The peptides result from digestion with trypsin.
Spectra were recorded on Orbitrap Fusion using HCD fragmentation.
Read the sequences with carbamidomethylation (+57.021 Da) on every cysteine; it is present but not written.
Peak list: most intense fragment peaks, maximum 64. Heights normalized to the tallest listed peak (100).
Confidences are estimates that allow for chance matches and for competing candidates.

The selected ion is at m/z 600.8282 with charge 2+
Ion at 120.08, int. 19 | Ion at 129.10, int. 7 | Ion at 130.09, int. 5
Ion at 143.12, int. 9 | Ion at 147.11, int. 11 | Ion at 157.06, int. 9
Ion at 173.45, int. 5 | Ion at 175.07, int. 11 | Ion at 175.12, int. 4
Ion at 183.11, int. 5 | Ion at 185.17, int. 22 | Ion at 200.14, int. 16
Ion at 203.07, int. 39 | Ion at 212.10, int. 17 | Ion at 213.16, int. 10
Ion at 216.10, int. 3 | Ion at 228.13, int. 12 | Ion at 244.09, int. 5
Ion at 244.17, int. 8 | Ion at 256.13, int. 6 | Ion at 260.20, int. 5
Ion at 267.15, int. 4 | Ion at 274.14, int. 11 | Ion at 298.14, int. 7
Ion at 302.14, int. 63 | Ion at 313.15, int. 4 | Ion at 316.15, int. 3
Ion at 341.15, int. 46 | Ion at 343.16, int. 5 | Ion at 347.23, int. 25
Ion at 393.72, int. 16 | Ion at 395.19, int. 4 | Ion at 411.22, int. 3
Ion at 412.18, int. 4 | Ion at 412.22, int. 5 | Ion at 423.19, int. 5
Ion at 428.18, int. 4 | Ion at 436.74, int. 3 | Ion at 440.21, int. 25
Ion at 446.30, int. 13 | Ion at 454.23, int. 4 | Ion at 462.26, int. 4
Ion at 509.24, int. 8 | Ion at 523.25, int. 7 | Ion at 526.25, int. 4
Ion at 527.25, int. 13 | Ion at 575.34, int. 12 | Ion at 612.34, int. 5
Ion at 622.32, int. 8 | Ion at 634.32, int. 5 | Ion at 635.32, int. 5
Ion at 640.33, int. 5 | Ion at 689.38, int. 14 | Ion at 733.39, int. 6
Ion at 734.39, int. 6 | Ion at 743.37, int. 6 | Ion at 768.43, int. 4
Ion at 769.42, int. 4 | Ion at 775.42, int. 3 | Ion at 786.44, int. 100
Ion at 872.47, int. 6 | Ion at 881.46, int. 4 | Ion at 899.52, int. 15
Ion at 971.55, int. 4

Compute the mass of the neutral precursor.
Mass (neutral) 1199.642 Da, computed as (m/z − 1.00728) × 2.

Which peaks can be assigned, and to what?
* 129.10 = y1-18
* 130.09 = y1-17
* 147.11 = y1
* 175.07 = a2
* 185.17 = int VL-28
* 203.07 = b2
* 212.10 = int PN
* 213.16 = int VL
* 216.10 = int NE-28
* 244.09 = int NE
* 260.20 = y2
* 274.14 = a3
* 298.14 = int EVS-18
* 302.14 = b3
* 316.15 = int EVS
* 341.15 = int PNE
* 343.16 = int NEV
* 347.23 = y3
* 393.72 = y7^2+
* 440.21 = int PNEV
* 446.30 = y4
* 454.23 = int LPNE
* 527.25 = int PNEVS
* 575.34 = y5
* 640.33 = int PNEVSL
* 689.38 = y6
* 768.43 = y7-18
* 769.42 = y7-17
* 786.44 = y7
* 899.52 = y8

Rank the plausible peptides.
SDVLPNEVSLK
Match probability: 99%

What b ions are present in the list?
b2 and b3.